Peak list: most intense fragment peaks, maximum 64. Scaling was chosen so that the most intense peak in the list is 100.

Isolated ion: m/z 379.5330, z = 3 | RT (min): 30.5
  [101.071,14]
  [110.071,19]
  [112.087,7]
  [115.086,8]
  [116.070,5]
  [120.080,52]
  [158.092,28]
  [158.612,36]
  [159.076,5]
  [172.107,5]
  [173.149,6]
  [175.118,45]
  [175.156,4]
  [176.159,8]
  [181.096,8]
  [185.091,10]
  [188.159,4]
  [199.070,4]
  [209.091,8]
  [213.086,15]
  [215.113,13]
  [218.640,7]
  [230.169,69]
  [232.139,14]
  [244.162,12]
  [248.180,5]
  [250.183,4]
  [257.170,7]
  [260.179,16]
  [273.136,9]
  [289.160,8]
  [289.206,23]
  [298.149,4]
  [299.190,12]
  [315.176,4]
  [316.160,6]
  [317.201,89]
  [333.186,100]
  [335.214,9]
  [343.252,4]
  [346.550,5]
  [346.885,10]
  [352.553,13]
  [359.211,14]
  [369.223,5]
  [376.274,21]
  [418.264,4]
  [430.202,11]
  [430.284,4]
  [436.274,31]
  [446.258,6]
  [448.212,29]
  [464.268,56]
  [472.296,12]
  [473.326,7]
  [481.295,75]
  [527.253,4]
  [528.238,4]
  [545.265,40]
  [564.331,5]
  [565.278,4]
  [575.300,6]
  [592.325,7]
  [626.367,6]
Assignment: [+229.1629]-SFQPDTGR (prob. 99%)
Mods: a TMT 6/10/11-plex tag on the N-terminus
Monoisotopic mass: 1135.5825 Da
Share of listed intensity explained: 65%
Precursor neutral mass: 1135.577 Da
Order taken from the database: none
What each peak is: y1 +R = 175.118 | y2 +G = 232.139 | y3 +T = 333.186 | y4 +D = 448.212 | y5 +P = 545.265 | y5++ = 273.136 | b1 +[+229.1629]-S = 317.201 | b2 +F = 464.268 | b3 +Q = 592.325 | y1-NH3 = 158.092 | y2-NH3 = 215.113 | y3-H2O = 315.176 | y3-NH3 = 316.160 | y4-H2O = 430.202 | y5-H2O = 527.253 | y5-NH3 = 528.238 | b2-H2O = 446.258 | b3-NH3 = 575.300 | a1 = 289.206 | a2 = 436.274 | a3 = 564.331 | int. TG = 159.076 | int. PD-CO = 185.091 | int. PD = 213.086 | immonium Q = 101.071 | immonium R-NH3 = 112.087 | immonium F = 120.080 | intact tag = 230.169

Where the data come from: Biological source: Mus musculus. The sample: material: CD4+ T cell blasts; extract: streptavidin affinity purification; mixed: p110δ-AviTag vs control pull-down, unstimulated vs TCR-stimulated. Proteolysis: trypsin. Acquisition details: instrument Q Exactive Plus, fragmentation HCD.